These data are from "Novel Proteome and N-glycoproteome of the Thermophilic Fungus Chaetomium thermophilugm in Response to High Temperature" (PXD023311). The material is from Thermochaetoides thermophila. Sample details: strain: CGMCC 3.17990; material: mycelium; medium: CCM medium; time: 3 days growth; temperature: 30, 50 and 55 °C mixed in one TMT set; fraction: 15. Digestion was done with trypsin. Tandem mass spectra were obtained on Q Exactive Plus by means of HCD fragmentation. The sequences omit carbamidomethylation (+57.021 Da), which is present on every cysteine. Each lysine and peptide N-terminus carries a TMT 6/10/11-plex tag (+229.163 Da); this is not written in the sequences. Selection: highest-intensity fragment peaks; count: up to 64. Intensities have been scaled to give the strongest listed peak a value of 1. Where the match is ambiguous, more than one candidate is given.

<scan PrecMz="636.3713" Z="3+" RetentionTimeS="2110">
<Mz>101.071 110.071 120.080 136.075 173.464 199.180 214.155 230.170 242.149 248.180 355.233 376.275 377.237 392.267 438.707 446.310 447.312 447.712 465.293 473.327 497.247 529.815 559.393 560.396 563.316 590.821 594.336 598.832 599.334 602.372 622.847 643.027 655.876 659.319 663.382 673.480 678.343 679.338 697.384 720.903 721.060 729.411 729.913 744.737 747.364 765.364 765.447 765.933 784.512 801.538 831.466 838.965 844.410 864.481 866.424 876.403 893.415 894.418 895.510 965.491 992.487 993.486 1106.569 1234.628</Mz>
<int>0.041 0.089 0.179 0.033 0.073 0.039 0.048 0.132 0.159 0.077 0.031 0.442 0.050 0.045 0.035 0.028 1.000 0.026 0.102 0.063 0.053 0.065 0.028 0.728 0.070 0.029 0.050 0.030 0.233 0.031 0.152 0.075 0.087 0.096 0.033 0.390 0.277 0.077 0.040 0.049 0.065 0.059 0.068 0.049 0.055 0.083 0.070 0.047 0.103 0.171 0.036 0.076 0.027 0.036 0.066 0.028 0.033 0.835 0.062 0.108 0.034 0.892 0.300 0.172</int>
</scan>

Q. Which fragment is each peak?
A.
  376.275 y1
  447.312 y2
  560.396 y3
  673.480 y4
  801.538 y5
  765.933 y11(2+)
  377.237 b1
  563.316 b2
  678.343 b3
  894.418 b5
  993.486 b6
  1106.569 b7
  1234.628 b8
  784.512 y5-NH3
  747.364 b4-H2O
  876.403 b5-H2O
  866.424 a5
  965.491 a6
  214.155 internal-IQ-CO
  242.149 internal-IQ
  355.233 internal-IQL
  101.071 imm. Q
  120.080 imm. F
  230.170 tag ion

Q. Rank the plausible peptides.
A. FWN[Deamidated]SEVIQLIAK
Confidence in the match: 99%

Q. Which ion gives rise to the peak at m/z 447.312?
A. The ion y2 accounts for m/z 447.312: the last 2 residues (AK), charge 1+.

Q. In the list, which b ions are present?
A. b1, b2, b3, b5, b6, b7 and b8.

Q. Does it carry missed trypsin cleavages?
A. No missed sites.

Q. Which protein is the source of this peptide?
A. Phosphoglucomutase (CTHT_0010310, G0S0K2, Chaetomium thermophilum), residues 62 to 73.